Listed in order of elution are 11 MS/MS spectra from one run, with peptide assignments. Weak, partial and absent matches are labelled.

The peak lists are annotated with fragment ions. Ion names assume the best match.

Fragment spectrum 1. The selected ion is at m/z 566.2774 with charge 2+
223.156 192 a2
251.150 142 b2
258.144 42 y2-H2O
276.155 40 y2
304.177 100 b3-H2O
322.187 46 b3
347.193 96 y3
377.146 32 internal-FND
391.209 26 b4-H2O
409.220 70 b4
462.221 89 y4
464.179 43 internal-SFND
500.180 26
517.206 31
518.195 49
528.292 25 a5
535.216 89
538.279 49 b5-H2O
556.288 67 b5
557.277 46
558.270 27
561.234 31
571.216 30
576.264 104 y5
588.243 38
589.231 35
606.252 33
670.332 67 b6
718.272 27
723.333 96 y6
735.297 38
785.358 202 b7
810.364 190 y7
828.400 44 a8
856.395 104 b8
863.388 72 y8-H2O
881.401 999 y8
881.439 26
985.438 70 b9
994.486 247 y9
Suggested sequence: HIASFNDAEK
Certainty: more likely than not
Runners-up: -

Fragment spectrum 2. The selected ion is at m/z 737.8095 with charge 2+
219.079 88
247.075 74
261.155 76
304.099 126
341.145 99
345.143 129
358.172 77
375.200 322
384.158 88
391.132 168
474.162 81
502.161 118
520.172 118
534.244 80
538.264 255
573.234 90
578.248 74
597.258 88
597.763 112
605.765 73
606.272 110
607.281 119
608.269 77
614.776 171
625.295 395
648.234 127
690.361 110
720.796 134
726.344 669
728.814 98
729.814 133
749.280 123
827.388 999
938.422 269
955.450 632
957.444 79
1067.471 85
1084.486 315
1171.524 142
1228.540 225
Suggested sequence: unassigned

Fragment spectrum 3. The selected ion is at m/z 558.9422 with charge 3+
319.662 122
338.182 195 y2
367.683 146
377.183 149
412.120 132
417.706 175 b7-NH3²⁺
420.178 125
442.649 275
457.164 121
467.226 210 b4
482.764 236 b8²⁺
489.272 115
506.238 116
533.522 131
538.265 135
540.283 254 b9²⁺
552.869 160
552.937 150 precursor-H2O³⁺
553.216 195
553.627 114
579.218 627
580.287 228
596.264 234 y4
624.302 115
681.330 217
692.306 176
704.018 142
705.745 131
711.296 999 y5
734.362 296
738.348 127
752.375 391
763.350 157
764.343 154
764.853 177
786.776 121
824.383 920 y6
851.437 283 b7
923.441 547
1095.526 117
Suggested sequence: (pyro)-ELNQQQKLDEEYR
Certainty: less likely
Runners-up: -

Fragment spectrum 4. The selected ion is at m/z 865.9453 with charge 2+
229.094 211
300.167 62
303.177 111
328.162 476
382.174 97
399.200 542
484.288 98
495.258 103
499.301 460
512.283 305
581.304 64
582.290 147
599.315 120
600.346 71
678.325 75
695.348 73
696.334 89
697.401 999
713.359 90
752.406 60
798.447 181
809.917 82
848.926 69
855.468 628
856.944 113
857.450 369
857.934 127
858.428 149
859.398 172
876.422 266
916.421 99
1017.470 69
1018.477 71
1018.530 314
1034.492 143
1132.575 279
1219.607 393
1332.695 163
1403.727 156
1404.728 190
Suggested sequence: no confident match

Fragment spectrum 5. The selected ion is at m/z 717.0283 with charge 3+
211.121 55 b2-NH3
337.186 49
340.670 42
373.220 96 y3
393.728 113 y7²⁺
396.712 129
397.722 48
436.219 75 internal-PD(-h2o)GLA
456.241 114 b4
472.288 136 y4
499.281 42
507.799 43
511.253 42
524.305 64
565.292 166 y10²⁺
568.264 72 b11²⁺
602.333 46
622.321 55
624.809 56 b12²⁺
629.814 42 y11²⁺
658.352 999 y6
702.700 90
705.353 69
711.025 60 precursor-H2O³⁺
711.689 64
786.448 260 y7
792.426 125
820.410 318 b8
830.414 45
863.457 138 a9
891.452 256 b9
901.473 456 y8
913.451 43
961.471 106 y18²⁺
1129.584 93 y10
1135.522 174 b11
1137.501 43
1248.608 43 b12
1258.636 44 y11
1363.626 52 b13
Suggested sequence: ARPMPD(-h2o)GLAEDIDKGEVTPR
Certainty: highly likely
Runners-up: -
Error: -0.1 ppm
Matched intensity: 79%
Cleavages seen: 11 of 19

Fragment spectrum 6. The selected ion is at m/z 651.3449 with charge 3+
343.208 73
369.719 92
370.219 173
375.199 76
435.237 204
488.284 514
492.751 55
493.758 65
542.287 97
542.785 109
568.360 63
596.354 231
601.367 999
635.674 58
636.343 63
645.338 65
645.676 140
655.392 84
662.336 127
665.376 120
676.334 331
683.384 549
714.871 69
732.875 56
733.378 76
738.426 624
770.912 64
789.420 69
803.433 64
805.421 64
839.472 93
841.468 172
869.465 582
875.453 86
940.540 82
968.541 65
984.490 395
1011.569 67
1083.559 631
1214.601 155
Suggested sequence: unidentified

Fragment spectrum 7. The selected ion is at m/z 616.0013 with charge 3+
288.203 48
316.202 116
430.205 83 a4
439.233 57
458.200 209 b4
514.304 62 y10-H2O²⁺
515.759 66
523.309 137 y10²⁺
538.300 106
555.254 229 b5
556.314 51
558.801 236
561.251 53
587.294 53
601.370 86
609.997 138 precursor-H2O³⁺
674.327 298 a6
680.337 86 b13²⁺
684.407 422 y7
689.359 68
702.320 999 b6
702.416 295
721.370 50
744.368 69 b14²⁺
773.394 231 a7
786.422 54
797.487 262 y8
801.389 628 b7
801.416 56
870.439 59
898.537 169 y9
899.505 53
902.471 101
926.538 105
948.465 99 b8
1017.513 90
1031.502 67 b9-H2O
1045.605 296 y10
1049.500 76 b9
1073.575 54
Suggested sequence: DRGEPFVFTIGT(-h2o)GQVIK
Certainty: more likely than not
Runners-up: -

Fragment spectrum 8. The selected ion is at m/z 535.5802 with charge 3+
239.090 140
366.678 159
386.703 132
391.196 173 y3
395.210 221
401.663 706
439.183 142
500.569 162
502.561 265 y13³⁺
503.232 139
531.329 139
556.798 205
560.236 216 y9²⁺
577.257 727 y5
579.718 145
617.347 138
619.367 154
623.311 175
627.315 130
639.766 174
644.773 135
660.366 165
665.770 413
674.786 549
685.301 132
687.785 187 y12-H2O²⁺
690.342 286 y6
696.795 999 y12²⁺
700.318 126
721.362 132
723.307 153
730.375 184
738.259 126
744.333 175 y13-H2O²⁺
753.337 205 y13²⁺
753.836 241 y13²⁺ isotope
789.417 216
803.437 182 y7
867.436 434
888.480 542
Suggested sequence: VIAAMYDLIGETDR and a calcium ion in place of two protons (+37.947 Da), position not fixed by the fragments
Certainty: highly likely
Runners-up: -

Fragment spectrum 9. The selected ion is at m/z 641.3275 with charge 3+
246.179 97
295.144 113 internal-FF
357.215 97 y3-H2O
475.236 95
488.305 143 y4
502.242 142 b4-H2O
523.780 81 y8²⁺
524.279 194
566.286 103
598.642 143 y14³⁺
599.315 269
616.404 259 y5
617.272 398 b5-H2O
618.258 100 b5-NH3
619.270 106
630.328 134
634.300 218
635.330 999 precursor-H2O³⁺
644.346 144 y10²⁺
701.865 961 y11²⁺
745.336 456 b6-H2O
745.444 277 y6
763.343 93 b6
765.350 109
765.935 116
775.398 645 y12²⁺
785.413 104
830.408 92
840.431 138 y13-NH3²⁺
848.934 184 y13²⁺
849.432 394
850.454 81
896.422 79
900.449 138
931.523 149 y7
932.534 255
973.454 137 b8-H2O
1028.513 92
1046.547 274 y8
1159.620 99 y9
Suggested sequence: QPFFDQIDWEKLE(me)AK(me)
Certainty: more likely than not
Runners-up: QPFFDQIDWEK(me)LE(me)AK [less likely]
The site of the modification is ambiguous.

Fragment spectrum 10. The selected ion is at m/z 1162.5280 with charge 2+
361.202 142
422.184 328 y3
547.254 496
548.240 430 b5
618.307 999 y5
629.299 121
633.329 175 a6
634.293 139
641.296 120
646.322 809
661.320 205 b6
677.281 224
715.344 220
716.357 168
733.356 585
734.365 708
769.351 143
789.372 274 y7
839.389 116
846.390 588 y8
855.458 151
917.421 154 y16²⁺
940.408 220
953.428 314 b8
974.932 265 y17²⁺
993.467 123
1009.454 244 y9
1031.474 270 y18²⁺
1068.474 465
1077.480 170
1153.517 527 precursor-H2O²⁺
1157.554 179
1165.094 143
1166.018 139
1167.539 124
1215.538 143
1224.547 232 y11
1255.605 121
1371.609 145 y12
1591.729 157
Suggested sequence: FDIN(deam)GIEYFNTYGGNPVSC(cam)R
Certainty: highly likely
Runners-up: -
Error: +8.6 ppm
Matched intensity: 46%
Cleavages seen: 12 of 19

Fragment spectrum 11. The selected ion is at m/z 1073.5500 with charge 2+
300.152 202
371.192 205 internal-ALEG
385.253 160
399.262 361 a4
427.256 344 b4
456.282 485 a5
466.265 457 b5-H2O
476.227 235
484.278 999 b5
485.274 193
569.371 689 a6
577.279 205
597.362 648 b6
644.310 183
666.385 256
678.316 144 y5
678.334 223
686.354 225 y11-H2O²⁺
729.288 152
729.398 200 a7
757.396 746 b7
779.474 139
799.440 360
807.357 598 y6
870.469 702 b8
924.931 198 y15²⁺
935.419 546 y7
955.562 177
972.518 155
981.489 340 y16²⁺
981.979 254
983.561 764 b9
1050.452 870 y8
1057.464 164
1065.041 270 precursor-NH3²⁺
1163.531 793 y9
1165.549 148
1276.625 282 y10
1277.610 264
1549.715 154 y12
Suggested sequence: LALEGIC(cam)LLLDQET(fo)TDWK
Certainty: about even
Runners-up: LALEGIC(cam)LLLDQETT(fo)DWK [about even]
The site of the modification is ambiguous.

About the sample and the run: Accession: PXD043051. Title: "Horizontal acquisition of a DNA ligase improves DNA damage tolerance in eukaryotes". The sample comes from Adineta vaga. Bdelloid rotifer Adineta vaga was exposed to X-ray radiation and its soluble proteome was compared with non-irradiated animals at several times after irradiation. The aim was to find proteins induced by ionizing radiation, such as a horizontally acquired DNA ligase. Sample details: material: whole animal soluble protein extract. The peptides result from digestion with trypsin. Measurements were performed with timsTOF Pro as the instrument.